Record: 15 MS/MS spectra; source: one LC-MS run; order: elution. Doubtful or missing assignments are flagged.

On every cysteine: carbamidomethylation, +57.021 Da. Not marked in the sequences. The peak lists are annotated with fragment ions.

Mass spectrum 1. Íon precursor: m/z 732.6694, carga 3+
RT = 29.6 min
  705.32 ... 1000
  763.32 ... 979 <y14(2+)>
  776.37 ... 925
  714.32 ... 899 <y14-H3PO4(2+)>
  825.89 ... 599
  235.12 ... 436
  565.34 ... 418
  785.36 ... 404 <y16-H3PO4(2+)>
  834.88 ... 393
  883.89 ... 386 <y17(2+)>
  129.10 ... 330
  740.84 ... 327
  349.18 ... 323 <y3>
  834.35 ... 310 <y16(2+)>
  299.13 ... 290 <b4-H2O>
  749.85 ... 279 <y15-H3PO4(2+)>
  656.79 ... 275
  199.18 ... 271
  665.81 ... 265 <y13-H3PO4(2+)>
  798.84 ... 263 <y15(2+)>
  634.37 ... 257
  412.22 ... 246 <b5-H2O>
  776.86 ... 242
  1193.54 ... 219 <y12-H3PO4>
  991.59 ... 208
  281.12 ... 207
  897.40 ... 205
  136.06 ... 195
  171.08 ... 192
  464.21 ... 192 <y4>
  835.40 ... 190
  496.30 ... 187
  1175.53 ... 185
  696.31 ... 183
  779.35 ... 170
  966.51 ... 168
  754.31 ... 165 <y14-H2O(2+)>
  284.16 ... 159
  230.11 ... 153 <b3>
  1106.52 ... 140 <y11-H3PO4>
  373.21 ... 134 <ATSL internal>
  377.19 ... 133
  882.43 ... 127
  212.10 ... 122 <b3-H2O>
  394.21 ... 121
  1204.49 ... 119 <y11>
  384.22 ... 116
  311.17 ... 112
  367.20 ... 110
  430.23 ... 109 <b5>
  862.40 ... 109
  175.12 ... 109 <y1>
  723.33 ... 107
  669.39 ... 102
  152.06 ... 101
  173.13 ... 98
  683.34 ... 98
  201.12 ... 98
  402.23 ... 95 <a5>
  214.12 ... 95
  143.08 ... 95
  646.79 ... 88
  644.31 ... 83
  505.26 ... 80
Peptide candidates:
* GATSLVAAPHSSSSS(ph)PSKDSSR (prob. 0.50)
* GATSLVAAPHSSSSSPS(ph)KDSSR (prob. 0.20)
* GATSLVAAPHSSSS(ph)SPSKDSSR (prob. 0.15)
* GATSLVAAPHSSS(ph)SSPSKDSSR (prob. 0.05)
Protein's organism: Homo sapiens

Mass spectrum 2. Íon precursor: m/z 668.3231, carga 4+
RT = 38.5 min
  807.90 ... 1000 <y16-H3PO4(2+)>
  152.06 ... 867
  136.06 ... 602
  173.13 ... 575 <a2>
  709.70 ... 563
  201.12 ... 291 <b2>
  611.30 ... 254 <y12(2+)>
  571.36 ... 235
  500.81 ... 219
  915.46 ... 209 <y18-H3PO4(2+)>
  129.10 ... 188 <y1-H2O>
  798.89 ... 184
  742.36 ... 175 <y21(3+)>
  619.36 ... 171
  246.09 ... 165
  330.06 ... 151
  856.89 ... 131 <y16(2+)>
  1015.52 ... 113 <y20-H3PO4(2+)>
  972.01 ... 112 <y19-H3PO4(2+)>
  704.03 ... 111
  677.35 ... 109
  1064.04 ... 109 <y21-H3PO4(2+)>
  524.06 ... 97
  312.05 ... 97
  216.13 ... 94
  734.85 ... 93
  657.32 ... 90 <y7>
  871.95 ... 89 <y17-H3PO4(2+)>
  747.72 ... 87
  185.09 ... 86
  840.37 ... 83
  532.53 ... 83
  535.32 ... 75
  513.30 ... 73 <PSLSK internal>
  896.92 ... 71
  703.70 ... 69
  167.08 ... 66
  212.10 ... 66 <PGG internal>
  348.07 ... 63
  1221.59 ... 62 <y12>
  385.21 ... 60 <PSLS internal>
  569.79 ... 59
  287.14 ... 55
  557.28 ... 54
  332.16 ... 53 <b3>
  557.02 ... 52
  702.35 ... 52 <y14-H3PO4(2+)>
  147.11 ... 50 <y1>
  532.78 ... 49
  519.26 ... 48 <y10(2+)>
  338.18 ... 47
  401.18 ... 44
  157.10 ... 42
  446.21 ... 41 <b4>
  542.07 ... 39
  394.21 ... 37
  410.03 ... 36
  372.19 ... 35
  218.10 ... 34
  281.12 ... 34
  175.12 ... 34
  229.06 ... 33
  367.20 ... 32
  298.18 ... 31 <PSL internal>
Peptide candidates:
* SLMNPSLSKPNIS(ph)PSHSRPPGGSDK (prob. 0.99)
Mods: phosphorylation on S13
Elemental formula: C109H181N34O40PS
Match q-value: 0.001
Protein's organism: Homo sapiens
Residues the ladder does not order: S1-L2, P5-K9, P10-S13, P14-S15, H16-R18, P19-D24

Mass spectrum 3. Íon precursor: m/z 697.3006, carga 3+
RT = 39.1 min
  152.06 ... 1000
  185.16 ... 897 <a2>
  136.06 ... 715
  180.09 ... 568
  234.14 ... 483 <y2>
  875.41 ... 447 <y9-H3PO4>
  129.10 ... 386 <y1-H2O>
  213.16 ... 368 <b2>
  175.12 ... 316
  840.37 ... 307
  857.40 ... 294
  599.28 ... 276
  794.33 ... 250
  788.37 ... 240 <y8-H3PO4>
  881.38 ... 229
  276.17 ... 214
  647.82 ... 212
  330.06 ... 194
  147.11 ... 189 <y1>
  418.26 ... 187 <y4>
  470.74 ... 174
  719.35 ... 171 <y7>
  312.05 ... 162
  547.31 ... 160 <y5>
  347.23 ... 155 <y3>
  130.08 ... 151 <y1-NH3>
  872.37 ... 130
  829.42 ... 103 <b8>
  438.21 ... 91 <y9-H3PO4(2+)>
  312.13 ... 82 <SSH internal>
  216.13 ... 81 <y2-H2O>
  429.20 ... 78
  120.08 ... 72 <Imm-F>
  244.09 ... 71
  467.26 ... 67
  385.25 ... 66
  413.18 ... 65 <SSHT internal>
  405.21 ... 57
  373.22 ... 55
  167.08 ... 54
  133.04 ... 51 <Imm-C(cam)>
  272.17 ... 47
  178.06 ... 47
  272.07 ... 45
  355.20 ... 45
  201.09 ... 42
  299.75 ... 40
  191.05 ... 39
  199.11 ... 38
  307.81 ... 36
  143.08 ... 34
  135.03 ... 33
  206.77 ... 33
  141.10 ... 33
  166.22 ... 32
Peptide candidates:
* VLSSHTGFCQSS(ph)GDEALSK (prob. 0.90)
* VLSSHTGFCQS(ph)SGDEALSK (prob. 0.10)
Mods: phosphorylation on S12
Elemental formula: C83H133N24O35PS
Protein's organism: Homo sapiens
Residues the ladder does not order: V1-L2, S3-F8, C9-S12, G13-D14

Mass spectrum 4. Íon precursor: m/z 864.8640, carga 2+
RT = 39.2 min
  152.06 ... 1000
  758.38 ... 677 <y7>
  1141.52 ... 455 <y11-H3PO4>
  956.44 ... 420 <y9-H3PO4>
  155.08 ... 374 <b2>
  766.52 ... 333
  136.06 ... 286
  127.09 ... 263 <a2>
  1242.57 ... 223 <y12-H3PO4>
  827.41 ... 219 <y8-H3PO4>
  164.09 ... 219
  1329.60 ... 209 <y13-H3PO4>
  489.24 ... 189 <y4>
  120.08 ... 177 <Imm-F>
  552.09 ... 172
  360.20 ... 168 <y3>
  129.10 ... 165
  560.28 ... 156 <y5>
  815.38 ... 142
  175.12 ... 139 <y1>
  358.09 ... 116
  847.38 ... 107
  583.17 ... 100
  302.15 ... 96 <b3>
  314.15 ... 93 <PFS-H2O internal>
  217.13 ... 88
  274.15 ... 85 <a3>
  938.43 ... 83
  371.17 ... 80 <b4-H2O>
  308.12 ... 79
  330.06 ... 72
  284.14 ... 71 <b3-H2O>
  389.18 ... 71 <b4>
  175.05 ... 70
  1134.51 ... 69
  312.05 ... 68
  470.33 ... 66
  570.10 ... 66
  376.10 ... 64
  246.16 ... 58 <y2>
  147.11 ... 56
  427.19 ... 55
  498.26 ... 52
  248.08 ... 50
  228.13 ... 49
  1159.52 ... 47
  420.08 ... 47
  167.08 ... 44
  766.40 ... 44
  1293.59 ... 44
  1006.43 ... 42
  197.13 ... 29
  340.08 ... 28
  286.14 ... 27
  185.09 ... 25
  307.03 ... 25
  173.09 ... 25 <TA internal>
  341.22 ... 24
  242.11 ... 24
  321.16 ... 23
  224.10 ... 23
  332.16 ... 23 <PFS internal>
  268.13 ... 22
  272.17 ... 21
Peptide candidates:
* GPFSTGQES(ph)PTAENAR (prob. 0.99)
Mods: phosphorylation on S9
Elemental formula: C68H106N21O30P
Protein's organism: Homo sapiens
Residues the ladder does not order: G1-P2, T5-S9, P10-T11

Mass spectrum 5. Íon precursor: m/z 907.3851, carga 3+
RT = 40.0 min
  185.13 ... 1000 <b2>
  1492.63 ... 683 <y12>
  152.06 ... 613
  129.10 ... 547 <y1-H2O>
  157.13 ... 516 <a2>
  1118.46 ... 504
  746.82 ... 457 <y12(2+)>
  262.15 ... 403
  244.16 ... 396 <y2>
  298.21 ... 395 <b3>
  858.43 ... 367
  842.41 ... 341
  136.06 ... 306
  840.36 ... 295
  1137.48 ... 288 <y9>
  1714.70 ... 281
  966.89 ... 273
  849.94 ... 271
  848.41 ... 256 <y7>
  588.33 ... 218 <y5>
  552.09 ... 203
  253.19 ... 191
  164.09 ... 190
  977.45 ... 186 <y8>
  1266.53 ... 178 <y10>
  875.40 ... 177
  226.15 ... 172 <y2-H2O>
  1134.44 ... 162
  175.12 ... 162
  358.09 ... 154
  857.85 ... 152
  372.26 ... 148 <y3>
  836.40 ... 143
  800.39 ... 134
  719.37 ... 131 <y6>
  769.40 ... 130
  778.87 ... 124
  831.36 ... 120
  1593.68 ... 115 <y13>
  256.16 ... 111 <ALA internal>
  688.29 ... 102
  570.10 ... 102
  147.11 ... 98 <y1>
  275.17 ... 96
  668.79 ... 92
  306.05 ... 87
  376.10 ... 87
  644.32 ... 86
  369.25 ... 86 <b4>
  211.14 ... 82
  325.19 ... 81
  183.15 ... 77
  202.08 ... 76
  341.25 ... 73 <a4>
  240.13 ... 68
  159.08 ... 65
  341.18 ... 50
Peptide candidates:
* LALASS(ph)ENSSSTPEECEEMSEKPK (prob. 0.25)
* LALASSENS(ph)SSTPEECEEMSEKPK (prob. 0.20)
* LALAS(ph)SENSSSTPEECEEMSEKPK (prob. 0.20)
* LALASSENSS(ph)STPEECEEMSEKPK (prob. 0.15)

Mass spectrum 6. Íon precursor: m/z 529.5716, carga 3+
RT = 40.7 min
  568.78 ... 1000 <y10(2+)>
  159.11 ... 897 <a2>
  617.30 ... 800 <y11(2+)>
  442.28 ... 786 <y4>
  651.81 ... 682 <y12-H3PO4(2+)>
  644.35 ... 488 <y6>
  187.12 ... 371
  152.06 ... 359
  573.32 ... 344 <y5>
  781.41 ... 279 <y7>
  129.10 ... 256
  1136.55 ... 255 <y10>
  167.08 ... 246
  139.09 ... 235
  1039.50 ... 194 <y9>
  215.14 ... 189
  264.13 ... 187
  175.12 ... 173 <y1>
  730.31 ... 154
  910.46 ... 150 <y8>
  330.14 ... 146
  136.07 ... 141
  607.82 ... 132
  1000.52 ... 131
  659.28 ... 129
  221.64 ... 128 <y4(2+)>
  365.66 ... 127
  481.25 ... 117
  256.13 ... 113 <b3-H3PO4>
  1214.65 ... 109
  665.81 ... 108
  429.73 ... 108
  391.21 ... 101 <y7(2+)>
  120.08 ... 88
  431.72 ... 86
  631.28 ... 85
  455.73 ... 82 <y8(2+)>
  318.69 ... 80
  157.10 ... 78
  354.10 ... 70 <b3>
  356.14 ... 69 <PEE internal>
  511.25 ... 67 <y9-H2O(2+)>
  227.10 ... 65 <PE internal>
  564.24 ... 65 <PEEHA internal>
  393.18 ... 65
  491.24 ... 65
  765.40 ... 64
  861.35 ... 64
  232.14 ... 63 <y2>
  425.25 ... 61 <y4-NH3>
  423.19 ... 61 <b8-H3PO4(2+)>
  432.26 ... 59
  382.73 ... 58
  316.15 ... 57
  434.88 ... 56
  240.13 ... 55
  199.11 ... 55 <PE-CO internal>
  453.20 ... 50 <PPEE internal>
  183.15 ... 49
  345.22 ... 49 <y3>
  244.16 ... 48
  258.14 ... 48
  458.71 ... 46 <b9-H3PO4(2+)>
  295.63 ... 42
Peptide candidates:
* SVS(ph)PPEEHAMPIGR (prob. 0.95)
Mods: phosphorylation on S3
Elemental formula: C64H104N19O24PS
Protein's organism: Homo sapiens
Residues the ladder does not order: S1-S3

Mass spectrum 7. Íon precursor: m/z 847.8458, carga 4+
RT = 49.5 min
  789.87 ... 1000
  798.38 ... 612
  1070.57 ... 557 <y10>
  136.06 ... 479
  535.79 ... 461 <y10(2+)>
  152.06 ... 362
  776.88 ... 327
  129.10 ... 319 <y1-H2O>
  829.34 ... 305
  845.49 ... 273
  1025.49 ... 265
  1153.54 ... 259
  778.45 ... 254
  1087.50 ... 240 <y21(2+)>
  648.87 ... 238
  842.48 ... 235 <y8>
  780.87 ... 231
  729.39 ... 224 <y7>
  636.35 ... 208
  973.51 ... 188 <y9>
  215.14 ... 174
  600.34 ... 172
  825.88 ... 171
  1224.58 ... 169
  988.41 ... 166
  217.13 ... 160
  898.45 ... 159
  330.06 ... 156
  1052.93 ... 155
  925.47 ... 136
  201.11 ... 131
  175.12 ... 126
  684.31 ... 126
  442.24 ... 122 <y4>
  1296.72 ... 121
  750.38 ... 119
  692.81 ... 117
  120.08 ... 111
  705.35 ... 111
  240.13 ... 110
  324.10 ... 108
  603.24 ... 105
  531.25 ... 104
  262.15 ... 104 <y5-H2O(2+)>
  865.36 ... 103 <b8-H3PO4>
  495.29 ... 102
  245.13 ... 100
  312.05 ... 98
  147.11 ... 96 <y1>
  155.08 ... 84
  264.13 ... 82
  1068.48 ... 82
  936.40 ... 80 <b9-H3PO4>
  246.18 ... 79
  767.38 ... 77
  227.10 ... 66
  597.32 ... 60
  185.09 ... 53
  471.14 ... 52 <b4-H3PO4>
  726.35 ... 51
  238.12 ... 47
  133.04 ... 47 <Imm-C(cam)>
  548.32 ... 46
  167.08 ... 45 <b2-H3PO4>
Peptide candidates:
* S(ph)PHS(ph)PSPIAT(ph)PPSQSSSCSDAPMLSTVHSAK (prob. 0.65)
* S(ph)PHSPS(ph)PIAT(ph)PPSQSSSCSDAPMLSTVHSAK (prob. 0.15)
* SPHS(ph)PS(ph)PIAT(ph)PPSQSSSCSDAPMLSTVHSAK (prob. 0.05)
Protein's organism: Homo sapiens

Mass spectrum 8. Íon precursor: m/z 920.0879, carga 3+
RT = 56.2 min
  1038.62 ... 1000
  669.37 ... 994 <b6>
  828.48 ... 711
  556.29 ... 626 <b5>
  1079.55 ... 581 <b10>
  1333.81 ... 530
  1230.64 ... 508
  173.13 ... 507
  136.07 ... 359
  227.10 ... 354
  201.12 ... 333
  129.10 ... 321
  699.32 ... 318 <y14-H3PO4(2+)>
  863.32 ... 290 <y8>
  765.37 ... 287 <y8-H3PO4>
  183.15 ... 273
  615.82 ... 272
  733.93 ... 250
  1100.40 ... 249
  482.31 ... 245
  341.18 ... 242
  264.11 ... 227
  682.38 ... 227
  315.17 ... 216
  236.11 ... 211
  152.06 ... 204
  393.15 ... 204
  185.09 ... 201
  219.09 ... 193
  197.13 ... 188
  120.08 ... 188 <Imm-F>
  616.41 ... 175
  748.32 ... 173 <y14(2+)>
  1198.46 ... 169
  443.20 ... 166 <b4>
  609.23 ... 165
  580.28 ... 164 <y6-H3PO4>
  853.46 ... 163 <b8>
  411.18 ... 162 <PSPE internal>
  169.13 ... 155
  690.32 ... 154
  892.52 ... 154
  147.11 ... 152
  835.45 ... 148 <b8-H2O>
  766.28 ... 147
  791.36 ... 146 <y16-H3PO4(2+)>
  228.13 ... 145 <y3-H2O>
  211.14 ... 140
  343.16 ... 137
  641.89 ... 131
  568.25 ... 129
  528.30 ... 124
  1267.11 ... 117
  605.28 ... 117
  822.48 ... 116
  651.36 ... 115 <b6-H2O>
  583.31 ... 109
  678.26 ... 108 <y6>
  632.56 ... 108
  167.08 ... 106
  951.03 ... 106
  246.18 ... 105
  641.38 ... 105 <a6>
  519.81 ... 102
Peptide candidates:
* SFAHLLPSPEPSPEGSYVGQHS(ph)QGLG (prob. 0.85)
Mods: phosphorylation on S22
Elemental formula: C119H177N32O42P
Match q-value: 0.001
Protein's organism: Homo sapiens
Residues the ladder does not order: S1-H4, P7-S8, P9-E10, P11-S12, P13-V18, G19-Q20, H21-G26

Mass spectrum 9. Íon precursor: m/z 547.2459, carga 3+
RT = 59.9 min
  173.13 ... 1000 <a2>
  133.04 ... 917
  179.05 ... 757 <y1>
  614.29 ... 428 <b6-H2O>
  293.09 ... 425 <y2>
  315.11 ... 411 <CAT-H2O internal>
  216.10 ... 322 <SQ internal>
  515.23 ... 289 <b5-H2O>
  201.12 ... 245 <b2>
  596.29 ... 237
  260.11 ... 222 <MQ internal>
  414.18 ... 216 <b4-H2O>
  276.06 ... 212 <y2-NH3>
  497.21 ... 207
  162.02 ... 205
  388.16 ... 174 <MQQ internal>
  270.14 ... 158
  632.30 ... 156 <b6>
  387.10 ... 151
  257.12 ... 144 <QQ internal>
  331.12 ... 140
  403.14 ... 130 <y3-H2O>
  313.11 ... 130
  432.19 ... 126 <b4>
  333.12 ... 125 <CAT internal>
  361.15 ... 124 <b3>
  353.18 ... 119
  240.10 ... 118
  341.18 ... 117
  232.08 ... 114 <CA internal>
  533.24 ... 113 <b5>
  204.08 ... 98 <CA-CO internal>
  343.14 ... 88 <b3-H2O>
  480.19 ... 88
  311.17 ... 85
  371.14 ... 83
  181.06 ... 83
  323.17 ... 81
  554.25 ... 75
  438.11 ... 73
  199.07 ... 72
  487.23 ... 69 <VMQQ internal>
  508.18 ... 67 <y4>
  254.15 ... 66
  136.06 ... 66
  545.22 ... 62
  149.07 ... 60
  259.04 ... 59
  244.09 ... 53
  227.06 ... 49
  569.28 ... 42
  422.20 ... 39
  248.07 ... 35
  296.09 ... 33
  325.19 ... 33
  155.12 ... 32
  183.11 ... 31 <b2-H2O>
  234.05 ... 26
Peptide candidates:
* SLCATVMQQLSQNC (prob. 0.99)
Mods: only the fixed ones
Elemental formula: C64H110N20O24S3
Protein's organism: Homo sapiens
Residues the ladder does not order: S1-L2, M7-L10, S11-Q12

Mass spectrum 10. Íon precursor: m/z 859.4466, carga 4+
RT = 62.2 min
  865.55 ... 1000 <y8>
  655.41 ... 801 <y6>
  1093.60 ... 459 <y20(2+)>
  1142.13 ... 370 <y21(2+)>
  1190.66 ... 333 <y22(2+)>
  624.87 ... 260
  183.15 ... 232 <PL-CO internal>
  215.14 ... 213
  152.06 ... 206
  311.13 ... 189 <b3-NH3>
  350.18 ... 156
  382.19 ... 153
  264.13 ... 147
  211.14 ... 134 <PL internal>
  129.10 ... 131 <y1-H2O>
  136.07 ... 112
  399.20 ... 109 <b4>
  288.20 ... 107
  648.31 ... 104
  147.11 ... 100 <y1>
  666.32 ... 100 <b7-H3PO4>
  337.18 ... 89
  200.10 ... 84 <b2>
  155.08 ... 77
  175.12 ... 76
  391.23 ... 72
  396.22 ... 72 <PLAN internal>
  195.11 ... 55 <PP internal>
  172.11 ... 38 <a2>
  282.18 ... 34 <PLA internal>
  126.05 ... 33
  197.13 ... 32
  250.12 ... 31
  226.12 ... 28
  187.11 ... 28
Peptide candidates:
* QAQAPTS(ph)PPPPPPPLKAEQEEEGLPLPLANIK (prob. 0.80)
* QAQAPT(ph)SPPPPPPPLKAEQEEEGLPLPLANIK (prob. 0.10)
Protein's organism: Homo sapiens

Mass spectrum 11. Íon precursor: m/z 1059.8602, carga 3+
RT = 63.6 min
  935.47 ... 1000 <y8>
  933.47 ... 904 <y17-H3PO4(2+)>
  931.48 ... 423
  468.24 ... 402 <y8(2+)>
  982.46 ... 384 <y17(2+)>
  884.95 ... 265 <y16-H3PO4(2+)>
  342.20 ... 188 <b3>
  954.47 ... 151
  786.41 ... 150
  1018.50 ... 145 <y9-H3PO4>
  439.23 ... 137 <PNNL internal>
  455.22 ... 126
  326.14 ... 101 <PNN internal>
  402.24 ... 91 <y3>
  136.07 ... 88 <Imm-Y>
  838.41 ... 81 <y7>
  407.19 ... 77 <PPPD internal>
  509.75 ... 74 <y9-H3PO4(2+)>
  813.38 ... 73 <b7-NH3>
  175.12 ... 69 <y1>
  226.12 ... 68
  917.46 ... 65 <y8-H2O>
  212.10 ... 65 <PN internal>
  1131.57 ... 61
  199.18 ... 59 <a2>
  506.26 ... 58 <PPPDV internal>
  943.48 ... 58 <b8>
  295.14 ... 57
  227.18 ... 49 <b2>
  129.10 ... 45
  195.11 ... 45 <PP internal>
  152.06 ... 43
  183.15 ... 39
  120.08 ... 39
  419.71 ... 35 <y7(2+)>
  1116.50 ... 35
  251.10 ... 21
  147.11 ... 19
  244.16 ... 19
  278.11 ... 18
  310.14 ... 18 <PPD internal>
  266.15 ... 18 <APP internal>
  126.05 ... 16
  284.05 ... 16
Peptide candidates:
* LLDYPNNLLSAPPPDVTQLT(ph)PPSHDLNR (prob. 0.90)
Mods: phosphorylation on T20
Elemental formula: C138H218N37O47P
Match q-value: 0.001
Protein's organism: Homo sapiens
Residues the ladder does not order: Y4-L8, L9-A11, P12-T20, P22-D25, L26-N27

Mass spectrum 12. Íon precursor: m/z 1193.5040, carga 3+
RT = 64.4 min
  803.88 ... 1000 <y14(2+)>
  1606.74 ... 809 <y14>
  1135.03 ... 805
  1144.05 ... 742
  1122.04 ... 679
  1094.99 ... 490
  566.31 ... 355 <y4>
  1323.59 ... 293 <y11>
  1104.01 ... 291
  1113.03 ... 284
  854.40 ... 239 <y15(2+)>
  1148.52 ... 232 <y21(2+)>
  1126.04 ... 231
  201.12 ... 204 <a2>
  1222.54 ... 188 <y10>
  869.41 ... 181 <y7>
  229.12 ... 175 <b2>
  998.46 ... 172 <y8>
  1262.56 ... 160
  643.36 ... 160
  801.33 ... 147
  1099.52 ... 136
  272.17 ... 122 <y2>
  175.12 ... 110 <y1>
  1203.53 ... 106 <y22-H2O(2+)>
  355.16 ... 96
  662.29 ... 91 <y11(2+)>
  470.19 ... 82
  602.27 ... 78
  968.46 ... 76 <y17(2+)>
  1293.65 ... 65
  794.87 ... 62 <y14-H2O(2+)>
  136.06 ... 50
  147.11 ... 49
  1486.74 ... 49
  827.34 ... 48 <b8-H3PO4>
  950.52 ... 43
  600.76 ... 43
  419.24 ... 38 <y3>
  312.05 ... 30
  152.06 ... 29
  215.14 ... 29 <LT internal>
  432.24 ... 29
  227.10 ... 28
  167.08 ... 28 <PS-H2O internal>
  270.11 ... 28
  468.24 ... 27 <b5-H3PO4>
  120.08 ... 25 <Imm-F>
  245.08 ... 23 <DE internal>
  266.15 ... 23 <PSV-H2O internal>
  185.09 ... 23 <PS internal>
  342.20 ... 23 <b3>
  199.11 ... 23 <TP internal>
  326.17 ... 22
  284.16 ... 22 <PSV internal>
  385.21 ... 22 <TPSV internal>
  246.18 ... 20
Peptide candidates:
* DLLS(ph)GDDEETQSSADDLTPSVTSHETSDFFPR (prob. 0.75)
* DLLSGDDEET(ph)QSSADDLTPSVTSHETSDFFPR (prob. 0.10)
* DLLSGDDEETQS(ph)SADDLTPSVTSHETSDFFPR (prob. 0.05)
* DLLSGDDEETQSS(ph)ADDLTPSVTSHETSDFFPR (prob. 0.05)
Protein's organism: Homo sapiens

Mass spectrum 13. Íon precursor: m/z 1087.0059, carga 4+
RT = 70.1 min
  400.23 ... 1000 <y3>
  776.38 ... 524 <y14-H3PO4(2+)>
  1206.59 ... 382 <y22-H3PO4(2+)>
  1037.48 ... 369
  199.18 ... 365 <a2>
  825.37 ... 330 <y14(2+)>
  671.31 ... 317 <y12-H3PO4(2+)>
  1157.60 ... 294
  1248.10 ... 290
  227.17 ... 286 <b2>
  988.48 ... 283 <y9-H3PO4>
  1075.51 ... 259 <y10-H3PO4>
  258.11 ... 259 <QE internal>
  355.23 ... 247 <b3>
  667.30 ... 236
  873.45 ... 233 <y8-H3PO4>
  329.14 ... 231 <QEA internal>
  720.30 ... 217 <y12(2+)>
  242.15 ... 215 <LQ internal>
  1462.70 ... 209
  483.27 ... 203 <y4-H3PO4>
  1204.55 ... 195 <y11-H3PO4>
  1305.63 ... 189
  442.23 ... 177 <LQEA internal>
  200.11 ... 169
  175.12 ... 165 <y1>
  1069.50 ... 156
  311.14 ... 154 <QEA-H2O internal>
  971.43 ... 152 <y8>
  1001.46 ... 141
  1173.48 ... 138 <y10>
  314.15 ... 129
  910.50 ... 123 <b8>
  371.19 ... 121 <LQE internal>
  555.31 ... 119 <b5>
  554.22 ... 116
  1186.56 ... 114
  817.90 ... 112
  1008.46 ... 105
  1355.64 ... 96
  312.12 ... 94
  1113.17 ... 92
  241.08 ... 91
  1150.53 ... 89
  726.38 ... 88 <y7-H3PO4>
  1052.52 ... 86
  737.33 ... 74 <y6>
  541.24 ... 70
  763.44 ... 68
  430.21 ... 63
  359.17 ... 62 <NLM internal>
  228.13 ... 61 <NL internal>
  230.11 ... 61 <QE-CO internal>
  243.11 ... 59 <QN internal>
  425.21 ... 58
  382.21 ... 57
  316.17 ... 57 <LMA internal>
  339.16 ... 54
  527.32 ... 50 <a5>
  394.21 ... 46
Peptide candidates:
* ILQEAQNLMALTNVDT(ph)PLKGGLNT(ph)PLHESDFSGVT(ph)PQR (prob. 0.55)
* ILQEAQNLMALT(ph)NVDTPLKGGLNT(ph)PLHESDFSGVT(ph)PQR (prob. 0.30)
Protein's organism: Homo sapiens

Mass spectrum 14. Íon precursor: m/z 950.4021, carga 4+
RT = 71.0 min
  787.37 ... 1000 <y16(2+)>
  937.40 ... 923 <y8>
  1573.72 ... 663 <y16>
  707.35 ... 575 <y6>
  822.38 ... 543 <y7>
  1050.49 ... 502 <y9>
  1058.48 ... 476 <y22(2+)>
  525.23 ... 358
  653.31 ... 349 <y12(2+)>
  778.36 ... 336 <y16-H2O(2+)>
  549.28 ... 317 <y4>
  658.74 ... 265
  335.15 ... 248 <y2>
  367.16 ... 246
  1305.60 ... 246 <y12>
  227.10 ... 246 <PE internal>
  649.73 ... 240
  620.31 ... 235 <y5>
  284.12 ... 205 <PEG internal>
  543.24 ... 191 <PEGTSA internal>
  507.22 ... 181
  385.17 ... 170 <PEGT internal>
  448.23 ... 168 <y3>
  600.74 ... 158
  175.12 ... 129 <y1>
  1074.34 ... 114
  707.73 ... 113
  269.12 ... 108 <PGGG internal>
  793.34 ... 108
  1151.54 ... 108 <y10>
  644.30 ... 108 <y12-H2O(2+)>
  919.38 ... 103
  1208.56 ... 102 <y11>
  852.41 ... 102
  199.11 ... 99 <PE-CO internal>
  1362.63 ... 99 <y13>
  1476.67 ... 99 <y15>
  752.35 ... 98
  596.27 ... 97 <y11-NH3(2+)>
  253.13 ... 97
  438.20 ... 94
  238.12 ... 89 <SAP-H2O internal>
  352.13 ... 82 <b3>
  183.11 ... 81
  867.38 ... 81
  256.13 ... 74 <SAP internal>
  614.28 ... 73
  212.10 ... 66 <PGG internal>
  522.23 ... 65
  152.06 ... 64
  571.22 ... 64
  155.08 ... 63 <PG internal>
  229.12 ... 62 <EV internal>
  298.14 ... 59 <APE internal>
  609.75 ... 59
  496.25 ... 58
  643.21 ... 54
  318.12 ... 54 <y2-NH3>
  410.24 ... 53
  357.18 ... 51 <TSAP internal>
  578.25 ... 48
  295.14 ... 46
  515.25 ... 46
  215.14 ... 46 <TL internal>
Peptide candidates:
* LAS(ph)PS(ph)GSTSS(ph)GLEVVAPEGTSAPGGGPGTLDDSATICR (prob. 0.15)
* LAS(ph)PSGS(ph)TSS(ph)GLEVVAPEGTSAPGGGPGTLDDSATICR (prob. 0.15)
* LAS(ph)PS(ph)GSTS(ph)SGLEVVAPEGTSAPGGGPGTLDDSATICR (prob. 0.15)
* LAS(ph)PS(ph)GS(ph)TSSGLEVVAPEGTSAPGGGPGTLDDSATICR (prob. 0.15)

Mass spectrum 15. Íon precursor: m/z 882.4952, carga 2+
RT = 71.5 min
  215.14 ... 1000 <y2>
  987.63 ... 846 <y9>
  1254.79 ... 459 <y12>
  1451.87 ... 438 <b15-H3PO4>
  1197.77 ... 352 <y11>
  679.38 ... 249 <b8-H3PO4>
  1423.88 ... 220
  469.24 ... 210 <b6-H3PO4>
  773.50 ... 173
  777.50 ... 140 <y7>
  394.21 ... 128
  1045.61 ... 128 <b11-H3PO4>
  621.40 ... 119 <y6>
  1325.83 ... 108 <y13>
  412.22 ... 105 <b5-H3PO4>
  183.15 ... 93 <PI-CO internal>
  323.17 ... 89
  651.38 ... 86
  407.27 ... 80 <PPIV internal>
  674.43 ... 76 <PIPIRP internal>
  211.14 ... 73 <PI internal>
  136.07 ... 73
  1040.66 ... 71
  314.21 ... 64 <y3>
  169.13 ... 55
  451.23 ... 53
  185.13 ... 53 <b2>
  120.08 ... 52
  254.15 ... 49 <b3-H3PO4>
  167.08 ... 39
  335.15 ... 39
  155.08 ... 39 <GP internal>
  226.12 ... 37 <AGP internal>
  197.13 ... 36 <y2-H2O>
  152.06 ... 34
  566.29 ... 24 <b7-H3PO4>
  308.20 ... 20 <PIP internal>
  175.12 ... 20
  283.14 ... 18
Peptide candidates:
* ALS(ph)SAGPIPIRPPIVPV (prob. 0.85)
* ALSS(ph)AGPIPIRPPIVPV (prob. 0.15)
Mods: phosphorylation on S3
Elemental formula: C79H135N20O23P
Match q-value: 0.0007
Protein's organism: Homo sapiens
Residues the ladder does not order: A1-L2, S3-S4, P7-I8, P9-I10, P12-I14, P16-V17

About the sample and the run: This sample is of Homo sapiens origin. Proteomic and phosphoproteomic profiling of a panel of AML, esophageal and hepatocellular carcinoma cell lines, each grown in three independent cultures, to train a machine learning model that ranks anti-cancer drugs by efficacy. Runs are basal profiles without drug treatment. Sample conditions: material: cancer cell line. The peptides result from digestion with trypsin. Instrument of acquisition: Q Exactive Plus.